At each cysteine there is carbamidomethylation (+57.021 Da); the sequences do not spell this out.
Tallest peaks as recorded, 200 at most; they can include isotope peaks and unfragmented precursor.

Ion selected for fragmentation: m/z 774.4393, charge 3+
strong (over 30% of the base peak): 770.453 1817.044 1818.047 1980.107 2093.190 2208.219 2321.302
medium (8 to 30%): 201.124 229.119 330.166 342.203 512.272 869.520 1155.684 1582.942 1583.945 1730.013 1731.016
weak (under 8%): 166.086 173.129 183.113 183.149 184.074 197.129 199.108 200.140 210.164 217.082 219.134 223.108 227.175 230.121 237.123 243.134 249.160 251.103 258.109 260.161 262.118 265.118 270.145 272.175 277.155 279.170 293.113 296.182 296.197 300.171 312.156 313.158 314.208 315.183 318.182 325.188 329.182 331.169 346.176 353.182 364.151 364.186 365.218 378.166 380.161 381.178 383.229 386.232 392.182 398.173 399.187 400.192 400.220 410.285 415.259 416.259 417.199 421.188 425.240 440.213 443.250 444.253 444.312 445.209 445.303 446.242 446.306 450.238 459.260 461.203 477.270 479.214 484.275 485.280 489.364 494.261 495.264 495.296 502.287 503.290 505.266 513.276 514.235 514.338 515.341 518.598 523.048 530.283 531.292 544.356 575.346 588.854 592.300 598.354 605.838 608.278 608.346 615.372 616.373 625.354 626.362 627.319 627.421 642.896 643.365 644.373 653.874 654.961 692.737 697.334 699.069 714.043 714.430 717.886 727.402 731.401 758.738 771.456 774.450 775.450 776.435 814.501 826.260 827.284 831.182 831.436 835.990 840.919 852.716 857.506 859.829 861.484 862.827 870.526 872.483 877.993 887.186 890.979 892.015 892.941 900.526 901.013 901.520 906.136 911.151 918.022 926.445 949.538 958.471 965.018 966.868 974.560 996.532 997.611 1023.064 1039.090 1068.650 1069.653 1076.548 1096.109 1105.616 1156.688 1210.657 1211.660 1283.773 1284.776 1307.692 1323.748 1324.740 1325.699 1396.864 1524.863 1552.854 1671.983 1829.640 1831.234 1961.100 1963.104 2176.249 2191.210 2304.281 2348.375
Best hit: LDIYSFWLKSAKVPERKLQ (confidence 0.99)
Cleavages seen: 15 of 18
From protein: Nucleolar and coiled-body phosphoprotein 1 (NOLC1, Q14978)
Fragment annotation:
260.161 → y2 +LQ
544.356 → y4 +RK
770.453 → y6 +PE
869.520 → y7 +V
997.611 → y8 +K
1068.650 → y9 +A
1155.684 → y10 +S
1283.773 → y11 +K
1396.864 → y12 +L
1582.942 → y13 +W
1730.013 → y14 +F
1817.044 → y15 +S
1980.107 → y16 +Y
2093.190 → y17 +I
2208.219 → y18 +D
229.119 → b2 +LD
342.203 → b3 +I
505.266 → b4 +Y
592.300 → b5 +S
776.435 → b13 2+
243.134 → y2-NH3
2191.210 → y18-NH3
1096.109 → y18-NH3 2+
717.886 → b12-H2O 2+
1023.064 → b17-NH3 2+
201.124 → a2
314.208 → a3
477.270 → a4
2321.302 → precursor
197.129 → int VP
200.140 → int AK
223.108 → int YS-CO
249.160 → int IY-CO
251.103 → int YS
272.175 → int WL-CO
277.155 → int IY
300.171 → int WL
346.176 → int IYS-H2O
364.186 → int IYS
380.161 → int YSF-H2O
392.182 → int DIY
398.173 → int YSF
421.188 → int SFW
479.214 → int DIYS
230.121 → b2 iso1
771.456 → y6 iso1
870.526 → y7 iso1
1069.653 → y9 iso1
1156.688 → y10 iso1
1284.776 → y11 iso1
1583.945 → y13 iso1
1731.016 → y14 iso1
1818.047 → y15 iso1

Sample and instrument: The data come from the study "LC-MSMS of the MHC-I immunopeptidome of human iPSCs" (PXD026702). Source species: Homo sapiens. Conditions of this sample: strain: Fibro-iPSC; material: cells; treatment: untreated; extract: MHC class I immunoprecipitation (W6/32). Was there a digestion step? No, the peptides were measured without protease treatment. Instrument: Q Exactive HF.